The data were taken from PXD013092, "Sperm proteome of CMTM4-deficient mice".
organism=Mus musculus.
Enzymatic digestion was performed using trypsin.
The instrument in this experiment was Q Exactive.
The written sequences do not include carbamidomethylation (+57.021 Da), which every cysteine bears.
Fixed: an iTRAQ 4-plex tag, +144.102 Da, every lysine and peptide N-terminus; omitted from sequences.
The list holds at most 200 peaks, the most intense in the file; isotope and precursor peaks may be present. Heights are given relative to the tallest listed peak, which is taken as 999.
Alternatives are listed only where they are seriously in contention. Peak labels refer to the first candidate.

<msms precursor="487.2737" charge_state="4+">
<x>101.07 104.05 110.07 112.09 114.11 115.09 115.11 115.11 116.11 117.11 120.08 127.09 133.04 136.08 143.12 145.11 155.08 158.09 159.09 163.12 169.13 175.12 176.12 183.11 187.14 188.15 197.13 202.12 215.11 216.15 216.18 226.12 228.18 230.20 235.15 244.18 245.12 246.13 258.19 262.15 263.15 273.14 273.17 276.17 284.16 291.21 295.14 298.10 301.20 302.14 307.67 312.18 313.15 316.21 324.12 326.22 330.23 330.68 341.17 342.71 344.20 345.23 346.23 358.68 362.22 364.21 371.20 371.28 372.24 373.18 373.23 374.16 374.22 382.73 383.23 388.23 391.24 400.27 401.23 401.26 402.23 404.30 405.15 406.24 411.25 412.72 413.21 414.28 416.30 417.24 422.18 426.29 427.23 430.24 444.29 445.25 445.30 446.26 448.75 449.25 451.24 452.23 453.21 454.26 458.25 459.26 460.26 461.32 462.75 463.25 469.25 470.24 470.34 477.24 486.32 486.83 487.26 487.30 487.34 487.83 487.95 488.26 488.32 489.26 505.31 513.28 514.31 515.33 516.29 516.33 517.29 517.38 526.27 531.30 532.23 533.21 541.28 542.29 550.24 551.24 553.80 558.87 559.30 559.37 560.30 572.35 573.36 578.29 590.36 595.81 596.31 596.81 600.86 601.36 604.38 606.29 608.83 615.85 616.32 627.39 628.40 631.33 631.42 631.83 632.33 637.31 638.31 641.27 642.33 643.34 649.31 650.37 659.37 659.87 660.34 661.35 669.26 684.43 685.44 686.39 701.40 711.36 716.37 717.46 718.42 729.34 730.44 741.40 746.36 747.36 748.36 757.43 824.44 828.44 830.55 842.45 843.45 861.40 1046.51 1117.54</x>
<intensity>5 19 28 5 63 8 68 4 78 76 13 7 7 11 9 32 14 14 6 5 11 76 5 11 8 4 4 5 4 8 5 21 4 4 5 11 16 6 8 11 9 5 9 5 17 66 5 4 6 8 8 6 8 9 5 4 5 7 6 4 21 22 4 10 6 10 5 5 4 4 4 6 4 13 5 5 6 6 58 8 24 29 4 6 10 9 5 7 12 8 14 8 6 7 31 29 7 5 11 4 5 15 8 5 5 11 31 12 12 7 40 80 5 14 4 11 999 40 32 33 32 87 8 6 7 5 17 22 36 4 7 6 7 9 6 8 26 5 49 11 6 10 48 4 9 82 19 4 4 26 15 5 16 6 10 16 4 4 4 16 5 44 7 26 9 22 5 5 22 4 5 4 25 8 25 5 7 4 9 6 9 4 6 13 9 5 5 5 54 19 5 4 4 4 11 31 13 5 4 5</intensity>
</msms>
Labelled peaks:
- 572.35: b5+
- 116.11: reporter
- 117.11: reporter
- 175.12: y1+
- 115.11: reporter
- 114.11: reporter
- 746.36: y6+
- 550.24: y4+
- 631.33: y10++
- 516.29: internal AGKD
- 145.11: whole tag
- 487.34: a4+
- 444.29: b3+
- 445.25: internal GKD
- 595.81: y9++
- 631.83: y10++ iso1
- 515.33: b4+
- 345.23: b2+
- 747.36: y6+ iso1
- 573.36: b5+ iso1
- 600.86: b10++
- 245.12: y2-NH3+
- 596.31: y9++ iso1
- 158.09: y1-NH3+
- 422.18: y3+
- 416.30: a3+
- 551.24: y4+ iso1
- 244.18: b1+
- 262.15: y2+
- 632.33: y10++ iso2
- 685.44: b6+
- 533.21: y4-NH3+
- 426.29: b3-H2O+
- 401.26: internal AGK
- 133.04: C(cam) immonium
- 517.29: internal AGKD iso1
- 445.30: b3+ iso1
- 601.36: b10++ iso1
- 246.13: y2-NH3+ iso1
- 532.23: y4-H2O+
- 716.37: y12++
- 649.31: y5+
- 729.34: y6-NH3+
- 216.18: a1+
- 176.12: y1+ iso1
- 446.26: internal GKD iso1
- 748.36: y6+ iso2
- 101.07: Q immonium
- 596.81: y9++ iso2
- 112.09: R-NH3 immonium
- 346.23: b2+ iso1
- 115.11: reporter
- 516.33: b4+ iso1
- 405.15: y3-NH3+
Rank 1: VTVAGLAGKDPVQCSR - confident
Mods: only the fixed ones | Intensity explained: 30% | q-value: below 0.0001 | Protein match: Parkinson disease protein 7 homolog (Park7, Q99LX0) | Position in protein: 33-48 | Species: Mus musculus | Order taken from the database: G8-D10